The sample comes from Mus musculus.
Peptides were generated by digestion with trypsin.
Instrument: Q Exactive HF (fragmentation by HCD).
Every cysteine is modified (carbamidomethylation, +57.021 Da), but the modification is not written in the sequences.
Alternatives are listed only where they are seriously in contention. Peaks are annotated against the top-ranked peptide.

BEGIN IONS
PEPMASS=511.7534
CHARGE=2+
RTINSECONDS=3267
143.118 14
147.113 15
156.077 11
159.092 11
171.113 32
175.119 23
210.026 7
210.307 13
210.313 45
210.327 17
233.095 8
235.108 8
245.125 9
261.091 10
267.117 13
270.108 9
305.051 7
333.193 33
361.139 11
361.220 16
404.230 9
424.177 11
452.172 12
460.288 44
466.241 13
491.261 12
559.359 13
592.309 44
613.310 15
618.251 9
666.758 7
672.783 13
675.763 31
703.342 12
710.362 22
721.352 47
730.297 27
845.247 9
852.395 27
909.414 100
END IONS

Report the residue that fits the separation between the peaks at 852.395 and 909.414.
Subtraction gives 57.019, which matches the residue mass of glycine (G) (57.021).

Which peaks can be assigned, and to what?
147.11: y1
333.19: y2
404.23: y3
491.26: y4
592.31: y5
721.35: y6
852.40: y7
909.41: y8
171.11: b2
703.34: y6-H2O
143.12: a2
233.10: int ME-CO
261.09: int ME
159.09: imm(W)

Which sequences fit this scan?
LGMETSAWK
Confidence: confident

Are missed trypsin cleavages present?
No missed sites.

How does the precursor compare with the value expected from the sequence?
Calculation gives m/z 511.7524, hence an error of +1.9 ppm.